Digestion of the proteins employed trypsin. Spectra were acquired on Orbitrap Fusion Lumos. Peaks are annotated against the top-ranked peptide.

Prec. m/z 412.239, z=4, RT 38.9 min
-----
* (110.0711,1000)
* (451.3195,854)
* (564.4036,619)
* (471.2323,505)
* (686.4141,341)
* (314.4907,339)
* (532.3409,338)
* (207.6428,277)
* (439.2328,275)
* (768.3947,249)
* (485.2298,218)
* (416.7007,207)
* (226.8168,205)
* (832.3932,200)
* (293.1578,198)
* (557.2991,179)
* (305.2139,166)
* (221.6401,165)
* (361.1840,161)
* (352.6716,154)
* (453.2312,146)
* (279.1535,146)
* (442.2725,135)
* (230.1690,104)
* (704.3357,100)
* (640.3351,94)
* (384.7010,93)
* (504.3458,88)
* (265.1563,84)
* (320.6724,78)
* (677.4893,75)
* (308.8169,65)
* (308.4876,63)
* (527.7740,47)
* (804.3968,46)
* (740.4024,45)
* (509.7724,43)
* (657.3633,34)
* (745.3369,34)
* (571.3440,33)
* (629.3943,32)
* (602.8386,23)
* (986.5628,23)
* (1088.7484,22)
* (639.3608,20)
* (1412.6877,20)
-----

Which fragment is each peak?
y1 +K[TMTpro] 451.32, y2 +L 564.40, y3 +L 677.49, y7++ 602.84, b1 +[TMTpro]-H 442.27, b1++ 221.64, b2 +D 557.30, b2++ 279.15, b3 +M[Oxidation] 704.34, b3++ 352.67, b4 +Q 832.39, b4++ 416.70, b5++ +H 485.23, b3-CH4SO 640.34, b4-CH4SO 768.39, a4 804.40, imm H 110.07, tag ion 305.21

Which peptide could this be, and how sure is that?
[TMTpro]-HDM[Oxidation]QHLLK[TMTpro] - 99%

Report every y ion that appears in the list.
y1, y2, y3 and y7.